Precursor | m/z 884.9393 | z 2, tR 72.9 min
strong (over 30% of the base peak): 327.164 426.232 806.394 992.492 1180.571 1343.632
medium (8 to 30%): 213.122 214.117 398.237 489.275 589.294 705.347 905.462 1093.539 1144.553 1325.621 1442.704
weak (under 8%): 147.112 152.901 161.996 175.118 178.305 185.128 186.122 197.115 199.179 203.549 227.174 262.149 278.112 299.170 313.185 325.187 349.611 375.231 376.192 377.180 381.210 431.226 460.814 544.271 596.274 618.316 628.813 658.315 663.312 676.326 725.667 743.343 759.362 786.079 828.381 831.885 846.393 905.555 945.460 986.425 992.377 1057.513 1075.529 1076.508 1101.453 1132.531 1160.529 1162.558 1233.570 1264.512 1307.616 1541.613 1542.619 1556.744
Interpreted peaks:
m/z 175.118: y1
m/z 185.128: a2
m/z 186.122: VN-CO internal
m/z 213.122: b2
m/z 214.117: VN internal
m/z 262.149: y2
m/z 299.170: a3
m/z 313.185: VNV internal
m/z 327.164: b3
m/z 375.231: y3
m/z 377.180: NVY internal
m/z 398.237: a4
m/z 426.232: b4
m/z 489.275: y4
m/z 589.294: b5
m/z 618.316: y5
m/z 658.315: b6-H2O
m/z 663.312: y12-H2O++
m/z 676.326: b6
m/z 705.347: y6
m/z 759.362: b7-H2O
m/z 806.394: y7
m/z 846.393: b8-H2O
m/z 905.462: y8
m/z 945.460: b9-H2O
m/z 992.492: y9
m/z 1075.529: y10-H2O
m/z 1076.508: y10-NH3
m/z 1093.539: y10
m/z 1162.558: y11-H2O
m/z 1180.571: y11
m/z 1325.621: y12-H2O
m/z 1343.632: y12
m/z 1442.704: y13
m/z 1556.744: y14
Hits: {"(ac)-AVNVYSTSVTSENLSR": "99%"}
Modified residues: acetylation on the N-terminus
Molecular formula: C74H121N21O29
Monoisotopic mass: 1767.8639 Da
Precursor mass error: +0.1 ppm
Share of listed intensity explained: 86%
Cleavages seen: 14 of 15
Protein: Microtubule-associated protein RP/EB family member 3 (MAPRE3, Q9UPY8)
Location: 2-17
Species: Homo sapiens
Observed mass: 1767.864 Da
Order not shown by the fragments: A1-V2

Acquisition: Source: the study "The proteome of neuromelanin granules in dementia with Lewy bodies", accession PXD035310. The sample was obtained from Homo sapiens. The protease here was trypsin. Recorded with HCD fragmentation (instrument: Orbitrap Fusion Lumos).